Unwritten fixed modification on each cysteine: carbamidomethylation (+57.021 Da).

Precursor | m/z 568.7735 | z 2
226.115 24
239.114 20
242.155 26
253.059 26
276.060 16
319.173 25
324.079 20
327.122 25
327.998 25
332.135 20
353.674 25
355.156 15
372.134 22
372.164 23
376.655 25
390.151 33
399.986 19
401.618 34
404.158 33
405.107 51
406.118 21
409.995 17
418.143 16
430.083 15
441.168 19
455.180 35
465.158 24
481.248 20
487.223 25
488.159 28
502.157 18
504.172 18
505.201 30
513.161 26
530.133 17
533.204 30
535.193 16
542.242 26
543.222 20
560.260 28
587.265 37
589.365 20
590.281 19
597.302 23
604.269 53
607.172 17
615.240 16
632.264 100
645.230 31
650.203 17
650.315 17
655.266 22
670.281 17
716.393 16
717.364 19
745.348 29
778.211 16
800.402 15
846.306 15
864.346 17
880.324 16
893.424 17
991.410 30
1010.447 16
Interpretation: KDCEVLMNK, 0.95
Molecular formula: C46H81N13O16S2 | Backbone bonds with an ion: 5 of 8 | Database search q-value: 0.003 | Order taken from the database: K1-D2, M7-K9
Peak annotations: 893.424 [y7], 404.158 [b3], 533.204 [b4], 632.264 [b5], 745.348 [b6], 991.410 [y8-NH3], 226.115 [b2-H2O], 615.240 [b5-NH3], 560.260 [precursor-NH3^2]

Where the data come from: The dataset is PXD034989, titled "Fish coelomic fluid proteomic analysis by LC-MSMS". Protein cleavage by trypsin. Recorded on timsTOF Pro.